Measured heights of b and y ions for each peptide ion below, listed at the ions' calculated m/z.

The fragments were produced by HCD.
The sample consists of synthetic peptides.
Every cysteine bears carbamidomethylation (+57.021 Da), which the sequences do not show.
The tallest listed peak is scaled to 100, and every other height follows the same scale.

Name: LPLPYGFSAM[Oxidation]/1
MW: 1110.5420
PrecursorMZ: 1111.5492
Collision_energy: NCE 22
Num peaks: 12
211.144 1 b2
324.228 1 b3
421.281 2 b4
471.191 2 y4
528.212 3 y5
584.344 14 b5
641.366 7 b6
788.328 100 y7
875.466 12 b8
901.412 16 y8
946.503 27 b9
998.465 9 y9

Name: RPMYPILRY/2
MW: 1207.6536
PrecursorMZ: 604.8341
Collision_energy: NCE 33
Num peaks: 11
182.081 33 y1
323.163 17 b5(2+)
514.297 83 b8(2+)
526.784 17 y8(2+)
548.265 50 b4
661.403 42 y5
758.402 67 b6
824.466 25 y6
871.486 42 b7
955.507 25 y7
1052.560 100 y8

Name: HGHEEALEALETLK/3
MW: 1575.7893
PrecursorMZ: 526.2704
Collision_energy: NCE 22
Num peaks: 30
147.113 6 y1
231.098 4 b4(2+)
260.197 3 y2
295.620 41 b5(2+)
331.138 90 b6(2+)
332.147 6 b3
337.708 3 y6(2+)
361.245 10 y3
387.680 75 b7(2+)
402.229 5 y7(2+)
452.201 100 b8(2+)
458.771 17 y8(2+)
461.189 5 b4
487.720 45 b9(2+)
490.287 23 y4
494.290 3 y9(2+)
544.262 9 b10(2+)
590.232 10 b5
603.371 39 y5
608.783 7 b11(2+)
659.307 4 b12(2+)
661.269 62 b6
674.408 78 y6
720.372 1 y13(2+)
774.353 20 b7
803.451 97 y7
903.396 5 b8
916.535 23 y8
974.433 5 b9
987.572 12 y9

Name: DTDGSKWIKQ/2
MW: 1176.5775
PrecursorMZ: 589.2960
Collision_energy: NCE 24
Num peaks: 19
147.076 100 y1
217.082 28 b2
275.171 44 y2
332.109 11 b3
388.255 9 y3
389.130 4 b4
423.745 21 y7(2+)
476.162 9 b5
481.259 29 y8(2+)
516.261 16 b9(2+)
531.783 40 y9(2+)
574.335 8 y4
604.257 5 b6
702.430 6 y5
790.337 19 b7
846.483 16 y7
903.421 84 b8
961.510 20 y8
1031.516 37 b9

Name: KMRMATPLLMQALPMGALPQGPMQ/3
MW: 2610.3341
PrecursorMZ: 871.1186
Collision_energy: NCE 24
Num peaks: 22
147.076 32 y1
278.117 4 y2
375.170 21 y3
432.191 21 y4
465.257 6 b8(2+)
521.799 15 b9(2+)
587.319 17 b10(2+)
651.348 15 b11(2+)
657.302 58 y6
686.867 36 b12(2+)
719.369 4 b6
743.409 58 b13(2+)
770.387 4 y7
857.455 6 b15(2+)
921.485 21 b17(2+)
978.027 100 b18(2+)
1090.582 40 b20(2+)
1119.093 43 b21(2+)
1126.538 38 y11
1233.140 21 b23(2+)
1239.622 6 y12
1485.810 8 b13

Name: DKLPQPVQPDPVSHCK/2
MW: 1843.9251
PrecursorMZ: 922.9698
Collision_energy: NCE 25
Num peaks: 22
244.129 8 b2
307.143 8 y2
357.213 16 b3
444.202 4 y3
454.266 2 b4
531.234 7 y4
582.325 21 b5
632.311 15 y11(2+)
727.356 47 y6
744.867 100 y13(2+)
778.446 6 b7
801.409 23 y14(2+)
849.917 7 b15(2+)
865.456 25 y15(2+)
906.504 12 b8
939.435 23 y8
1118.584 33 b10
1263.615 41 y11
1314.705 6 b12
1401.737 4 b13
1488.726 32 y13
1538.796 3 b14